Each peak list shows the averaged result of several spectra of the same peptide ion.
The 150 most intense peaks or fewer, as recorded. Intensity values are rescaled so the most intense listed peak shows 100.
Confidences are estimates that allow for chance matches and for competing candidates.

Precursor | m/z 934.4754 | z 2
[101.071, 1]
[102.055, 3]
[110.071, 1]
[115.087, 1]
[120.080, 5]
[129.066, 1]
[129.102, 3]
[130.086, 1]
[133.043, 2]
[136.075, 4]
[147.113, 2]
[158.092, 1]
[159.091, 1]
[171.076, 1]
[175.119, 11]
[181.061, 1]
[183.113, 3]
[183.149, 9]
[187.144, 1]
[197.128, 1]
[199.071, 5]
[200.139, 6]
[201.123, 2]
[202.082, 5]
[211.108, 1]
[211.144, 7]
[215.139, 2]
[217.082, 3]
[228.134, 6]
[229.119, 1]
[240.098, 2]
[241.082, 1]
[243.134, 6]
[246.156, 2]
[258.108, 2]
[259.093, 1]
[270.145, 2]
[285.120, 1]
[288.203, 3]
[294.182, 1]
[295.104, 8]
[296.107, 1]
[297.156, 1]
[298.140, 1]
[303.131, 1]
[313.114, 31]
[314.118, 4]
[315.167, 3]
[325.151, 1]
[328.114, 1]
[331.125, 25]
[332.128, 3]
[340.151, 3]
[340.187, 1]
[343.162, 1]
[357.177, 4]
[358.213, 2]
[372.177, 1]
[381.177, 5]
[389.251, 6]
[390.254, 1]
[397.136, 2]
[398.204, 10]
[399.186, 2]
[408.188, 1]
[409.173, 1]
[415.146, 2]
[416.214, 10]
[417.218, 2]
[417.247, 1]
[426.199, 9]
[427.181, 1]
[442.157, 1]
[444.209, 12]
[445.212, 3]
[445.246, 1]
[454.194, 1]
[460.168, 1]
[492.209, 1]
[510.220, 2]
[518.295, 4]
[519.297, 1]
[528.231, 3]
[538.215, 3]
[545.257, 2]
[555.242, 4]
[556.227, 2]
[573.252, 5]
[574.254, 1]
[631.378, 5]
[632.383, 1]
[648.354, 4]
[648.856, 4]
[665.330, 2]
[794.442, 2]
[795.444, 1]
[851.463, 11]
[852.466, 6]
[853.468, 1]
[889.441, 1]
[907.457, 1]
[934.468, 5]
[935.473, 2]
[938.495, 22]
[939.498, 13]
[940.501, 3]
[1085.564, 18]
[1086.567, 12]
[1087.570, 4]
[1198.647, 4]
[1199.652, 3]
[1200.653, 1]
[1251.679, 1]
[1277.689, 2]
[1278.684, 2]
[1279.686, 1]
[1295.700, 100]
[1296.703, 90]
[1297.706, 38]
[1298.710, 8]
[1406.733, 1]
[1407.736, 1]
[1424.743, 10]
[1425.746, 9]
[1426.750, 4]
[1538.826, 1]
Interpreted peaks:
* 1295.70 = y(11)
* 1296.70 = y(11) M+1
* 1297.71 = y(11) M+2
* 313.11 = b(3)-H2O
* 331.13 = b(3)
* 938.50 = y(8)
* 1085.56 = y(9)
* 939.50 = y(8) M+1
* 1086.57 = y(9) M+1
* 444.21 = b(4)
* 851.46 = y(7)
* 175.12 = y(1)
* 416.21 = a(4)
* 1424.74 = y(12)
* 1425.75 = y(12) M+1
* 183.15 = int(PL-CO)
* 426.20 = b(4)-H2O
* 1298.71 = y(11) M+3
* 211.14 = int(PL)
* 243.13 = int(LE)
* 228.13 = int(NL)
* 200.14 = int(NL-CO)
* 852.47 = y(7) M+1
* 389.25 = y(3)
* 202.08 = int(SN)
* 120.08 = immonium F
* 573.25 = b(5)
* 934.47 = p++
* 631.38 = y(5)
* 199.07 = b(2)-H2O
* 357.18 = int(NLE)
* 314.12 = b(3)-H2O M+1
* 518.30 = y(4)
* 1426.75 = y(12) M+2
* 1087.57 = y(9) M+2
* 1198.65 = y(10)
* 555.24 = b(5)-H2O
* 648.86 = y(11)++ M+1
* 648.35 = y(11)++
* 136.08 = immonium Y
* 940.50 = y(8) M+2
* 332.13 = b(3) M+1
* 102.06 = a(1)
* 217.08 = b(2)
* 1199.65 = y(10) M+1
* 315.17 = int(SNL)
* 288.20 = y(2)
* 445.21 = b(4) M+1
* 545.26 = a(5)
* 1278.68 = y(11)-NH3
* 358.21 = int(PLF)
* 215.14 = int(TL)
* 556.23 = b(5)-NH3
* 794.44 = y(6)
* 417.22 = a(4) M+1
* 665.33 = int(PLFSGY)
* 1277.69 = y(11)-H2O
* 1279.69 = y(11)-NH3 M+1
* 427.18 = b(4)-NH3
* 1406.73 = y(12)-H2O
* 574.25 = b(5) M+1
* 632.38 = y(5) M+1
* 1407.74 = y(12)-H2O M+1
* 853.47 = y(7) M+2
* 1200.65 = y(10) M+2
* 795.44 = y(6) M+1
* 445.25 = int(PLFS)
* 519.30 = y(4) M+1
* 197.13 = int(TL-H2O)
* 390.25 = y(3) M+1
* 187.14 = int(TL-CO)
* 303.13 = a(3)
* 340.19 = int(LEP)
* 297.16 = int(SNL-H2O)
* 158.09 = y(1)-NH3
Proposed peptide: ESNLEPLFSGYIETLR - almost certain, 99%
Modified residues: none
Chemical formula: C84H130N20O28
Protein: Keratin, type II cuticular Hb5 (KRT85, P78386)
Species: Homo sapiens
Residues the ladder does not order: E1-S2

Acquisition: The sample originates from Homo sapiens. How were the ions fragmented? By HCD.